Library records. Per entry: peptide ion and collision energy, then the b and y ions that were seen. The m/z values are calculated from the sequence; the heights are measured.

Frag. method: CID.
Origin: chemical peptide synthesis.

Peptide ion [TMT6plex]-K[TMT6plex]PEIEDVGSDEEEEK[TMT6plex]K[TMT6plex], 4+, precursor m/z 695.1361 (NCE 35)
- 1451.763 | 14 [y8]
- 1269.745 | 14 [b7]
- 1170.677 | 43 [b6]
- 1096.055 | 246 [y15++]
- 1023.002 | 58 [b14++]
- 991.619 | 29 [y4]
- 983.007 | 217 [y13++]
- 958.480 | 87 [b13++]
- 926.608 | 159 [b4]
- 893.959 | 116 [b12++]
- 862.576 | 145 [y3]
- 861.944 | 101 [y11++]
- 829.438 | 130 [b11++]
- 813.523 | 29 [b3]
- 804.430 | 536 [y10++]
- 801.423 | 101 [b15+++]
- 764.917 | 362 [b10++]
- 754.896 | 406 [y9++]
- 733.534 | 29 [y2]
- 731.039 | 29 [y15+++]
- 726.385 | 130 [y8++]
- 707.403 | 43 [b9++]
- 684.481 | 29 [b2]
- 682.869 | 72 [y7++]
- 663.887 | 145 [b8++]
- 655.674 | 145 [y13+++]
- 635.376 | 188 [b7++]
- 625.356 | 435 [y6++]
- 617.979 | 29 [y12+++]
- 587.428 | 275 [b1]
- 585.842 | 1000 [b6++]
- 574.965 | 14 [y11+++]
- 560.834 | 116 [y5++]
- 528.329 | 145 [b5++]
- 496.313 | 145 [y4++]
- 463.807 | 58 [b4++]
- 431.792 | 130 [y3++]
- 407.265 | 261 [b3++]
- 376.276 | 130 [y1]
- 367.270 | 116 [y2++]
- 294.218 | 87 [b1++]

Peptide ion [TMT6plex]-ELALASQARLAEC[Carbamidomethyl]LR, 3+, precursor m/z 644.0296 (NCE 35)
- 1169.684 | 14 [b9]
- 1013.583 | 70 [b8]
- 942.546 | 70 [b7]
- 917.499 | 14 [y7]
- 878.485 | 789 [b14++]
- 821.943 | 662 [b13++]
- 814.487 | 211 [b6]
- 786.438 | 944 [y14++]
- 761.397 | 578 [y6]
- 741.927 | 1000 [b12++]
- 729.896 | 310 [y13++]
- 727.455 | 676 [b5]
- 694.377 | 169 [y12++]
- 677.406 | 437 [b11++]
- 656.418 | 662 [b4]
- 648.313 | 282 [y5]
- 637.835 | 113 [y11++]
- 602.317 | 127 [y10++]
- 585.346 | 732 [b9++]
- 577.276 | 296 [y4]
- 558.801 | 85 [y9++]
- 543.334 | 690 [b3]
- 494.771 | 70 [y8++]
- 472.297 | 253 [b2]
- 459.253 | 28 [y7++]
- 448.234 | 648 [y3]
- 381.202 | 14 [y6++]
- 359.213 | 310 [b1]
- 288.203 | 56 [y2]

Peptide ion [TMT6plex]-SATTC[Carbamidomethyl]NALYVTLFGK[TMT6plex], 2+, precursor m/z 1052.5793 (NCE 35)
- 1787.956 | 60 [y14]
- 1728.883 | 40 [b14]
- 1716.919 | 90 [y13]
- 1671.861 | 140 [b13]
- 1615.872 | 120 [y12]
- 1524.793 | 80 [b12]
- 1514.824 | 140 [y11]
- 1411.709 | 210 [b11]
- 1354.793 | 150 [y10]
- 1310.661 | 510 [b10]
- 1240.750 | 170 [y9]
- 1211.593 | 620 [b9]
- 1169.713 | 330 [y8]
- 1056.629 | 90 [y7]
- 935.445 | 1000 [b7]
- 894.482 | 200 [y14++]
- 893.566 | 510 [y6]
- 864.408 | 380 [b6]
- 808.439 | 30 [y12++]
- 794.497 | 780 [y5]
- 757.916 | 10 [y11++]
- 750.365 | 130 [b5]
- 693.450 | 320 [y4]
- 590.335 | 110 [b4]
- 585.360 | 10 [y8++]
- 580.366 | 480 [y3]
- 528.818 | 20 [y7++]
- 489.287 | 120 [b3]
- 433.297 | 330 [y2]
- 388.239 | 120 [b2]
- 376.276 | 110 [y1]
- 317.202 | 30 [b1]

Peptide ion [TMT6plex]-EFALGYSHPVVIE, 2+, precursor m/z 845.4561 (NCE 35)
- 1429.768 | 20 [b11]
- 1134.578 | 180 [b8]
- 1113.594 | 180 [y10]
- 1000.510 | 40 [y9]
- 997.519 | 80 [b7]
- 943.488 | 20 [y8]
- 910.487 | 40 [b6]
- 780.425 | 40 [y7]
- 771.930 | 790 [b12++]
- 747.424 | 40 [b5]
- 715.388 | 1000 [b11++]
- 693.393 | 40 [y6]
- 690.402 | 40 [b4]
- 666.353 | 100 [y12++]
- 665.853 | 210 [b10++]
- 616.319 | 30 [b9++]
- 592.819 | 40 [y11++]
- 577.318 | 40 [b3]
- 567.793 | 110 [b8++]
- 557.301 | 60 [y10++]
- 556.334 | 70 [y5]
- 506.281 | 10 [b2]
- 500.759 | 20 [y9++]

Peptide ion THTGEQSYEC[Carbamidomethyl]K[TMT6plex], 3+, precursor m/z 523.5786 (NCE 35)
- 1033.422 | 80 [b9]
- 904.380 | 160 [b8]
- 828.412 | 30 [y4]
- 741.316 | 220 [b7]
- 665.349 | 590 [y3]
- 654.284 | 150 [b6]
- 597.230 | 300 [b10++]
- 536.306 | 1000 [y2]
- 517.215 | 90 [b9++]
- 458.226 | 110 [y5++]
- 452.693 | 300 [b8++]
- 414.710 | 170 [y4++]
- 397.183 | 20 [b4]
- 376.276 | 500 [y1]
- 371.162 | 50 [b7++]
- 333.178 | 210 [y3++]
- 327.646 | 20 [b6++]
- 268.657 | 270 [y2++]
- 239.114 | 20 [b2]

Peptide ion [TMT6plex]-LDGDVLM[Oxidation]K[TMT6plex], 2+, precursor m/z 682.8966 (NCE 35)
- 907.512 | 600 [y6]
- 842.482 | 200 [b6]
- 735.464 | 600 [y4]
- 630.330 | 1000 [b4]
- 458.281 | 1000 [b2]
- 343.254 | 200 [b1]

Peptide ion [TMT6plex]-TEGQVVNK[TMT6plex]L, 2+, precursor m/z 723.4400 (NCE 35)
- 1115.662 | 360 [y8]
- 986.620 | 890 [y7]
- 957.520 | 270 [b7]
- 929.598 | 160 [y6]
- 843.477 | 540 [b6]
- 801.540 | 420 [y5]
- 744.409 | 600 [b5]
- 702.471 | 760 [y4]
- 657.893 | 1000 [b8++]
- 645.341 | 910 [b4]
- 603.403 | 690 [y3]
- 517.282 | 170 [b3]
- 489.360 | 270 [y2]
- 460.260 | 590 [b2]
- 331.218 | 210 [b1]

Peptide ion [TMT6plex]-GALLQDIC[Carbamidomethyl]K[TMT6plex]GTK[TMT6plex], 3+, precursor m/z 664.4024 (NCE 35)
- 1164.718 | 10 [y6]
- 1100.597 | 20 [b8]
- 1051.633 | 30 [y5]
- 940.567 | 40 [b7]
- 891.603 | 20 [y4]
- 853.008 | 40 [y11++]
- 827.482 | 480 [b6]
- 817.489 | 90 [y10++]
- 808.466 | 40 [b11++]
- 760.947 | 120 [y9++]
- 757.942 | 50 [b10++]
- 729.431 | 100 [b9++]
- 712.456 | 50 [b5]
- 704.405 | 80 [y8++]
- 640.376 | 60 [y7++]
- 584.397 | 150 [b4]
- 582.862 | 1000 [y6++]
- 534.345 | 90 [y3]
- 526.320 | 90 [y5++]
- 477.323 | 30 [y2]
- 471.313 | 80 [b3]
- 446.305 | 60 [y4++]
- 376.276 | 70 [y1]
- 358.229 | 60 [b2]
- 287.192 | 30 [b1]

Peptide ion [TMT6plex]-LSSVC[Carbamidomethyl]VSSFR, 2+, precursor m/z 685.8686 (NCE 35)
- 1196.618 | 110 [b9]
- 1049.550 | 170 [b8]
- 1028.483 | 1000 [y9]
- 962.518 | 270 [b7]
- 941.451 | 280 [y8]
- 875.486 | 360 [b6]
- 854.419 | 150 [y7]
- 776.417 | 450 [b5]
- 755.350 | 240 [y6]
- 616.387 | 300 [b4]
- 595.320 | 90 [y5]
- 517.318 | 250 [b3]
- 496.251 | 90 [y4]
- 471.229 | 10 [y8++]
- 430.286 | 180 [b2]
- 427.713 | 10 [y7++]
- 409.219 | 40 [y3]
- 343.254 | 340 [b1]
- 322.187 | 30 [y2]